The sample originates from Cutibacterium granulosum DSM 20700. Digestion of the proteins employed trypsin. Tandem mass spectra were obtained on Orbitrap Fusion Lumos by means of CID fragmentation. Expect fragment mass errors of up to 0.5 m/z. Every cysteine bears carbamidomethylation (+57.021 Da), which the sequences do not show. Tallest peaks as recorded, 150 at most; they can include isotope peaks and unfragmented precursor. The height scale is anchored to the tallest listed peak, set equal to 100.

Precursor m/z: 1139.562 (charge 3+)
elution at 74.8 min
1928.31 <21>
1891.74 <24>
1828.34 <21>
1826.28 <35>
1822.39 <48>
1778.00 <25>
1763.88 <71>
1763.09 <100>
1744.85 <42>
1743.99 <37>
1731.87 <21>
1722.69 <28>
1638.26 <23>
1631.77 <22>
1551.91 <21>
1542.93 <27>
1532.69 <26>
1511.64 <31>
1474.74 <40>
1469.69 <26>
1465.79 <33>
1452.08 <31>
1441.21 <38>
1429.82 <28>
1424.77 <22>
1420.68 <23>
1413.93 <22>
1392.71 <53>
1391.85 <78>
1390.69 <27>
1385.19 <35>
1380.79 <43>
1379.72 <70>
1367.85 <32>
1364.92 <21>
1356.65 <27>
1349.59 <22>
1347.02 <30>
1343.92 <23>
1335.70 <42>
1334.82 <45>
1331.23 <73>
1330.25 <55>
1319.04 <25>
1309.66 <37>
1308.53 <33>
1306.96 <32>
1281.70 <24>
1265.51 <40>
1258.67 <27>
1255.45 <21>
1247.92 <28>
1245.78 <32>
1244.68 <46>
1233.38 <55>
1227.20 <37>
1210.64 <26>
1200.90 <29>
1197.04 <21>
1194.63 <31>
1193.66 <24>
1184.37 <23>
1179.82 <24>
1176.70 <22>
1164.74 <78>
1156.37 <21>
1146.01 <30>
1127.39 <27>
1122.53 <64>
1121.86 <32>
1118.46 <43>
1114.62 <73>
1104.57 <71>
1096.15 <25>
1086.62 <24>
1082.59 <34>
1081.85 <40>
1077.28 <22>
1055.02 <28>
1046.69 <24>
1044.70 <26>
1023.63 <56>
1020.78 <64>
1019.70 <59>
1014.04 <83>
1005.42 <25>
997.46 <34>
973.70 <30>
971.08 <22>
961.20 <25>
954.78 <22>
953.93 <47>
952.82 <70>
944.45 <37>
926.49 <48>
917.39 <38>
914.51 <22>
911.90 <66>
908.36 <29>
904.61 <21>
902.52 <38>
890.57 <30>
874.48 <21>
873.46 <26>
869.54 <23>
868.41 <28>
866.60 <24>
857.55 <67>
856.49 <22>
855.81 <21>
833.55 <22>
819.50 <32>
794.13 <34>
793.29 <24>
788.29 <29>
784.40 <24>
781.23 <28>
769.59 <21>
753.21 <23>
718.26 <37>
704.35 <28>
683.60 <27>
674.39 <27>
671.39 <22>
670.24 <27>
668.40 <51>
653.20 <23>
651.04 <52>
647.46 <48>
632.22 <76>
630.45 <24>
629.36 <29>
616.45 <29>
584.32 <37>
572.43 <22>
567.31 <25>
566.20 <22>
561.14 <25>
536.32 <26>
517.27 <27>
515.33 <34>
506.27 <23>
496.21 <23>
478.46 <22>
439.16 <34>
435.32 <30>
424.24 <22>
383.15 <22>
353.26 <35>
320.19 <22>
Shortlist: no peptide assigned